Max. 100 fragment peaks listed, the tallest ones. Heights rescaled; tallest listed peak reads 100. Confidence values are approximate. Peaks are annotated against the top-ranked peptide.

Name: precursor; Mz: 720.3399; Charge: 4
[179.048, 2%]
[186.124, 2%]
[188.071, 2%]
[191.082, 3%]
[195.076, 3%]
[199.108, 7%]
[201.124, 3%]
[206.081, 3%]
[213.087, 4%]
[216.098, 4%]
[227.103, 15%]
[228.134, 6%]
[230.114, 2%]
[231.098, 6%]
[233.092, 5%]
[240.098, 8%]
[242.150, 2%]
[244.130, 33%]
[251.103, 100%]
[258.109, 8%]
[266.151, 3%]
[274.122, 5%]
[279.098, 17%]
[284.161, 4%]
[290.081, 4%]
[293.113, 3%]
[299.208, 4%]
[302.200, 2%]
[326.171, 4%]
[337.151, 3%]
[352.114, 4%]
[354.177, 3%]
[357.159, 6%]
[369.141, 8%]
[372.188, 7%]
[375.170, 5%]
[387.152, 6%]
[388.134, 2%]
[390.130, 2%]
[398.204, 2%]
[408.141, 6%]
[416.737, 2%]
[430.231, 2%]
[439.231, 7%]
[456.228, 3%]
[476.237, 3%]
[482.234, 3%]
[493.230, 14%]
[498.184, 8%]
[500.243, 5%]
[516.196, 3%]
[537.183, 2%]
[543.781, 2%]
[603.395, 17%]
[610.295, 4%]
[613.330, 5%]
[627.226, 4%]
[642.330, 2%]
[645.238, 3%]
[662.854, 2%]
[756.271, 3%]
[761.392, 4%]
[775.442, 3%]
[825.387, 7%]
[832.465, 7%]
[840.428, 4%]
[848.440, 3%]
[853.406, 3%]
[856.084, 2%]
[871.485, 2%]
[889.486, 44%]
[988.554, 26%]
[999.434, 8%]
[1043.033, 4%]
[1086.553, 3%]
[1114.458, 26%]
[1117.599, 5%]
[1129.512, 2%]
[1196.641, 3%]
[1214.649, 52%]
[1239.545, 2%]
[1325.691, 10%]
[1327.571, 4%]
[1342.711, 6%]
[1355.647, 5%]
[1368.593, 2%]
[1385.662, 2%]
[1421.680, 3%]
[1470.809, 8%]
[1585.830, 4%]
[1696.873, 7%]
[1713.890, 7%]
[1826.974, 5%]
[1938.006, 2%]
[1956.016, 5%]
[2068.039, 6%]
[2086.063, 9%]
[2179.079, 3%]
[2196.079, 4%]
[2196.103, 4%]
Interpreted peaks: y5 at 603.395, y5(2+) at 302.200, y7 at 775.442, y8 at 832.465, y8(2+) at 416.737, y9 at 889.486, y10 at 988.554, y11 at 1117.599, y12 at 1214.649, y13 at 1342.711, y14 at 1470.809, y15 at 1585.830, y16 at 1713.890, y17 at 1826.974, y18 at 1956.016, y19(2+) at 1043.033, b2 at 279.098, b3 at 408.141, b4 at 537.183, y12-18 at 1196.641, y13-17 at 1325.691, y13-18(2+) at 662.854, y16-17 at 1696.873, y16-18(2+) at 848.440, y18-18 at 1938.006, y19-17 at 2068.039, y20-17 at 2196.079, b3-18 at 390.130, a2 at 251.103, int. PE-28 at 199.108, int. PE at 227.103, int. EQ-28 at 230.114, int. EQ-18 at 240.098, int. IQ at 242.150, int. DK at 244.130, int. EQ at 258.109, int. YE at 293.113, int. PEV at 326.171, int. EEQ-18 at 369.141, int. QDK at 372.188, int. EEQ at 387.152, int. EEE at 388.134, int. EEEQ at 516.196
First choice: DYEEEQEEIQDKQPEVGGGDARKTK, 0.99
Modifications: none
Elemental formula: C119H188N34O49
Calculated monoisotopic mass: 2877.3264 Da
Explained intensity: 65%
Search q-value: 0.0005
Protein: Spliceosome RNA helicase DDX39B homolog (hel-1, Q18212)
Measured neutral mass: 2877.330 Da

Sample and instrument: organism=Caenorhabditis elegans. The digesting enzyme was chymotrypsin.